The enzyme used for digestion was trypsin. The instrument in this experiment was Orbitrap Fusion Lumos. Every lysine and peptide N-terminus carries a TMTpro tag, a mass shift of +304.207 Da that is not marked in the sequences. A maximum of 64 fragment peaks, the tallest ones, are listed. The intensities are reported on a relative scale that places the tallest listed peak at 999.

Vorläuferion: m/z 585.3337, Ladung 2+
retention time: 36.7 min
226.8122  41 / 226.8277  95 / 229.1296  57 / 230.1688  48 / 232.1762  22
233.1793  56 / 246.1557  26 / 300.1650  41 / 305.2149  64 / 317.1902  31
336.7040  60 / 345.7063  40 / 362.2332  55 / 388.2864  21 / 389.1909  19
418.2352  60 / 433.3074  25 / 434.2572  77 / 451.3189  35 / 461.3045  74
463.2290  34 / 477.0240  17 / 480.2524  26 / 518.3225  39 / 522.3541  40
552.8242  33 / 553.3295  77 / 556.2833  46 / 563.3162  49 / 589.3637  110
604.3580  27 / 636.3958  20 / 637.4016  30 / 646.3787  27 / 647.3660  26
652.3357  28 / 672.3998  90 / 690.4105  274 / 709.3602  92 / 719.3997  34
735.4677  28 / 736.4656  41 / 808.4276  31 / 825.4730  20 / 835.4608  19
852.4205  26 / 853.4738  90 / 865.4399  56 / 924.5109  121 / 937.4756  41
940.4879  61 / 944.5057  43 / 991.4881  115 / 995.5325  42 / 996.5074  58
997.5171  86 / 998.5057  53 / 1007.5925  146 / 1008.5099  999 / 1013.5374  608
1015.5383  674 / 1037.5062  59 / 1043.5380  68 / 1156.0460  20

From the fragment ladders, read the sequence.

The 2+ precursor ion, m/z 585.3337, has neutral mass 1168.653 Da.

Stepping through the y ions from the C-terminus, beginning from water plus a proton (19.018):
y2 246.1557: +227.1379 = maybe A + R, or L/I + N, or Q + V; order not shown
y3 317.1902: +71.0345 = A
y4 480.2524: +163.0622 = Y
y6 652.3357: +172.0833 = maybe A + T; order not shown
y7 709.3602: +57.0245 = G
y8 808.4276: +99.0674 = V
MH+ minus the last y ion: 361.23 = G with the terminal +304.21

We read the b series from the N-terminus, starting from a proton (1.007):
b1 362.2332: +361.2259 = G with the terminal +304.21
b2 461.3045: +99.0713 = V
b3 518.3225: +57.0180 = G
b4 589.3637: +71.0412 = A
b5 690.4105: +101.0468 = T
b6 853.4738: +163.0633 = Y
b7 924.5109: +71.0371 = A
b8 995.5325: +71.0216 = A
Last b ion to whole peptide (MH+, less water): 156.12 = R

Result: GVGATYAAR, 1168.653 Da (calculated).

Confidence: 99%
Interpreted peaks: 229.1296 is y2-17, 246.1557 is y2, 300.1650 is y3-17, 305.2149 is whole tag, 317.1902 is y3, 362.2332 is b1, 433.3074 is a2, 461.3045 is b2, 463.2290 is y4-17, 480.2524 is y4, 518.3225 is b3, 589.3637 is b4, 652.3357 is y6, 672.3998 is b5-18, 690.4105 is b5, 709.3602 is y7, 808.4276 is y8, 825.4730 is a6, 835.4608 is b6-18, 853.4738 is b6, 924.5109 is b7, 995.5325 is b8